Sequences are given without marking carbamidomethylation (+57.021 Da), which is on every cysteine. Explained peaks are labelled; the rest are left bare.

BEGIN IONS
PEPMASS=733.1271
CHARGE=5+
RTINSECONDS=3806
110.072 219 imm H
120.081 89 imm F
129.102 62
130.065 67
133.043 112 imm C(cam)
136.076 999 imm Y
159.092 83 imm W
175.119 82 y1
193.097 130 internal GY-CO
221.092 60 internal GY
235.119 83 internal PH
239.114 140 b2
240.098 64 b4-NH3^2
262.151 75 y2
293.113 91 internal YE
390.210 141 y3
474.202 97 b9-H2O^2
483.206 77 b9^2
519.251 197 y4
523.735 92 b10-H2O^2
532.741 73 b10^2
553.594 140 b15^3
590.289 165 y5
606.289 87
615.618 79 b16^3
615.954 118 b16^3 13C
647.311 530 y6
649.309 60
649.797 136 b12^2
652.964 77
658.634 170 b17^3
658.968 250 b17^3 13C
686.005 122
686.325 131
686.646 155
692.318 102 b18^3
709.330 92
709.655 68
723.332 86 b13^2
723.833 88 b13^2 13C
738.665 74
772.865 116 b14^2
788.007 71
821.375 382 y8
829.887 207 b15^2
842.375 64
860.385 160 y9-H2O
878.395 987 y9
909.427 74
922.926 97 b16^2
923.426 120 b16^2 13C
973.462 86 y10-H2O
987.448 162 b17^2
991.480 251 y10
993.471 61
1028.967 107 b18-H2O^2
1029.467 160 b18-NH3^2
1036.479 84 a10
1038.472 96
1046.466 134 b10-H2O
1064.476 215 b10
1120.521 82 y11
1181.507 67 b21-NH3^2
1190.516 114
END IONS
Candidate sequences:
1) HTQESGTHSVPHFVNWETCSGYELGSSGAEQSR	0.99
Calculated monoisotopic mass: 3660.5924 Da
Mass error: +1.8 ppm
Protein: Nucleolar protein 11 (Nol11, Q8BJW5)
Protein positions: 347-379
Organism: Mus musculus
Order not fixed by the main ion series: H1-T2, Q3-S9, P11-H12, C19-Y22

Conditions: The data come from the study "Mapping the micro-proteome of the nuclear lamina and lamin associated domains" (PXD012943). The biological material was derived from Mus musculus. Proximity labelling (BioID with BioSITe peptide enrichment) in mouse fibroblasts maps proteins at the nuclear lamina and lamin-associated domains (LADs). Cells expressing BirA-m6A-tracer with DD-Dam-LMNB1 were grown with or without shield-1 ligand, and compared with LAP2β-BioID and BirA-m6A-tracer-only controls. Digestion of the proteins employed trypsin. Mass spectrometer: LTQ Orbitrap. Fragmentation method: HCD.